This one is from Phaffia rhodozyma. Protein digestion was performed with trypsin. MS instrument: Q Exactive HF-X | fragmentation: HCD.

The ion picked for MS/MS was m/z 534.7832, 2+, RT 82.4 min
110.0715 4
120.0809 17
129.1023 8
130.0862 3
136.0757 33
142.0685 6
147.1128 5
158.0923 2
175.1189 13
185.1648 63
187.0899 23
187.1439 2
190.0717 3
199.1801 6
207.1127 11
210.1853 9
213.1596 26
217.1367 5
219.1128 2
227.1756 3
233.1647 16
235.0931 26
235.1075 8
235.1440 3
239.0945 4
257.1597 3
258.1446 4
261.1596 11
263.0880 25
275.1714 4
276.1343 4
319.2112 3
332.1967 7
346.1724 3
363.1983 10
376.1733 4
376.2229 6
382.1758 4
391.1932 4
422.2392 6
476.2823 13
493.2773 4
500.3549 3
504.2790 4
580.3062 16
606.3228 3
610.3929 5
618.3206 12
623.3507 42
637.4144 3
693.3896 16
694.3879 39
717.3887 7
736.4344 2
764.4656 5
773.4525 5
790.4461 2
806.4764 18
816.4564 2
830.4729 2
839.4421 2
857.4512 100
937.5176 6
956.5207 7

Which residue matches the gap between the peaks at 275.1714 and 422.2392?
The interval measures 147.0678 and matches phenylalanine (F), residue mass 147.0684.

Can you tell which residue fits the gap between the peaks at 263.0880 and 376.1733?
Gap: 113.0853 | Match: leucine or isoleucine (L/I) | Residue mass: 113.0841

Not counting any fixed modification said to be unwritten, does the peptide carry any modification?
Modifications to report: none.

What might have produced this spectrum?
#1 MMIISAFQK - confident

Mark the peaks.
120.0809 is imm(F), 129.1023 is y1-H2O, 130.0862 is y1-NH3, 147.1128 is y1, 235.0931 is a2, 257.1597 is y2-H2O, 258.1446 is y2-NH3, 263.0880 is b2, 275.1714 is y2, 376.1733 is b3, 422.2392 is y3, 493.2773 is y4, 580.3062 is y5, 693.3896 is y6, 806.4764 is y7, 937.5176 is y8
Further peaks fit a co-eluting peptide: LVYAFLTSR [z=2] - 175.1189 is y1, 213.1596 is b2, 363.1983 is y3, 376.2229 is b3, 476.2823 is y4, 623.3507 is y5, 694.3879 is y6, 857.4512 is y7, 956.5207 is y8